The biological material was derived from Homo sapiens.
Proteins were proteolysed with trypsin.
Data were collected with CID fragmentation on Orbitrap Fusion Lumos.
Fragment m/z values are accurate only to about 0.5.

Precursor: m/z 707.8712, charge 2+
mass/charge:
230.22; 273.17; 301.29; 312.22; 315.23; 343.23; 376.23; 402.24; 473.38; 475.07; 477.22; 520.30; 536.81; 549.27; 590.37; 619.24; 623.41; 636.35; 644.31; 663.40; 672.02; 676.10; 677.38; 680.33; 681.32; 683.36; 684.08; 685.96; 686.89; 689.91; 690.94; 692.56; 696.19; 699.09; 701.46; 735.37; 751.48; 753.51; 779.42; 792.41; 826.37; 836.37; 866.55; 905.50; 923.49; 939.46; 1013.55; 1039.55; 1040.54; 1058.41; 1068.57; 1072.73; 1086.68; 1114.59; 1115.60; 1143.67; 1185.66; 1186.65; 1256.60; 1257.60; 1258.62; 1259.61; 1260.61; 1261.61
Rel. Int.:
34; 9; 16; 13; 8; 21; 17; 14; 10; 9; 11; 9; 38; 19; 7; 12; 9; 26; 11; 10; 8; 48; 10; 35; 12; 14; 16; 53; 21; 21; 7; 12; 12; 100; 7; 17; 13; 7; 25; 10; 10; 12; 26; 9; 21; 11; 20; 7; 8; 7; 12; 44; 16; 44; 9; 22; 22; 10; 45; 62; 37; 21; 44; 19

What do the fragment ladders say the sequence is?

The neutral mass calculated from the precursor m/z 707.8712 and charge 2+ is 1413.728 Da.

y ions: C-terminus first, starting mass water plus a proton (19.018):
y(n) 636.35: +617.33 = unidentified residues
y(n) 735.37: +99.02 = V
y(n) 866.55: +131.18 = M
y(n) 1013.55: +147.00 = F
y(n) 1114.59: +101.04 = T
Last y ion to whole peptide (MH+): 300.15 = A with the terminal +229.16

b ions: N-terminus first, starting mass one proton (1.007):
b1 301.29: +300.28 = A with the terminal +229.16
b2 402.24: +100.95 = T
b3 549.27: +147.03 = F
b4 680.33: +131.06 = M
b5 779.42: +99.09 = V
b6 836.37: +56.95 = G
b7 923.49: +87.12 = S
b8 1086.68: +163.19 = Y
b9 1143.67: +56.99 = G
Last b ion to MH+ minus water: 253.05 = a mass that would fit P + R

Together the steps give (tmt)-ATFMVGSYG<gap 253.05>, with each open stretch written as its mass.

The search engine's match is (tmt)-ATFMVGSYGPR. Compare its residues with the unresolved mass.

PR weighs 253.154, for the gap of 253.05.
Total: 1413.728 Da calculated, 1413.728 Da from the precursor.

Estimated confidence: 0.99
Labelled peaks: 273.17 -> a1; 301.29 -> b1; 312.22 -> y3-17; 402.24 -> b2; 549.27 -> b3; 619.24 -> y6-17; 636.35 -> y6; 680.33 -> b4; 681.32 -> b4 13C; 699.09 -> precursor-18^2+; 735.37 -> y7; 779.42 -> b5; 836.37 -> b6; 866.55 -> y8; 905.50 -> b7-18; 923.49 -> b7; 1013.55 -> y9; 1058.41 -> a8; 1068.57 -> b8-18; 1086.68 -> b8; 1114.59 -> y10; 1115.60 -> y10 13C; 1143.67 -> b9